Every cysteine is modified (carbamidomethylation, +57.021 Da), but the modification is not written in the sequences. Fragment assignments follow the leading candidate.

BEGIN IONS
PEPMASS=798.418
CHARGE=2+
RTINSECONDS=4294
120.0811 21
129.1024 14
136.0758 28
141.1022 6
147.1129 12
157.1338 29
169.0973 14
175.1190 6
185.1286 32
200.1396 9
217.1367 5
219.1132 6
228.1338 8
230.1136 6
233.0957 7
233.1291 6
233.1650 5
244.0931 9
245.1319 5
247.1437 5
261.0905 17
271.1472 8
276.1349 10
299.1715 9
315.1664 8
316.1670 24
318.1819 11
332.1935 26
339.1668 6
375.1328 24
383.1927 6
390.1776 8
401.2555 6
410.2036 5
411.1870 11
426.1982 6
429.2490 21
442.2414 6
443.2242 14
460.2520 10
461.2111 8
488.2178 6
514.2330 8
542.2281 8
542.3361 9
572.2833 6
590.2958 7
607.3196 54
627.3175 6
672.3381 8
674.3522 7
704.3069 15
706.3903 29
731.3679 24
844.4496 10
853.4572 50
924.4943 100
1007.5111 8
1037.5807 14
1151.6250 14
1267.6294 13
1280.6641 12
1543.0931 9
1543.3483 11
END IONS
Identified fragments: 147.1129 [y1], 332.1935 [y3], 460.2520 [y4], 607.3196 [y5], 706.3903 [y6], 853.4572 [y7], 924.4943 [y8], 1037.5807 [y9], 1151.6250 [y10], 1280.6641 [y11], 185.1286 [b2], 316.1670 [b3], 672.3381 [b6], 129.1024 [y1-H2O], 200.1396 [y2-H2O], 315.1664 [y3-NH3], 442.2414 [y4-H2O], 443.2242 [y4-NH3], 590.2958 [y5-NH3], 542.2281 [b5-NH3], 157.1338 [a2], 217.1367 [internal-LM-CO], 219.1132 [internal-AF], 228.1338 [internal-NI], 233.0957 [internal-ME-CO], 244.0931 [internal-EN], 245.1319 [internal-LM], 247.1437 [internal-FV], 261.0905 [internal-ME], 276.1349 [internal-FQ], 299.1715 [internal-NIA], 318.1819 [internal-AFV], 375.1328 [internal-MEN], 390.1776 [internal-FQN], 461.2111 [internal-FQNA], 488.2178 [internal-LMEN], 120.0811 [imm F]
Putative peptide: ALMENIAFVFQNAK
ID confidence: 99%
PTMs: none
Bond coverage: 11 of 13
Neutral mass: 1594.821 Da

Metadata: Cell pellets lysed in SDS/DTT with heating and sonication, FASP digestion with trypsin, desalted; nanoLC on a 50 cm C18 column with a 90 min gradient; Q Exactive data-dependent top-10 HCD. The protein sample was treated with trypsin for digestion. Instrument: Q Exactive.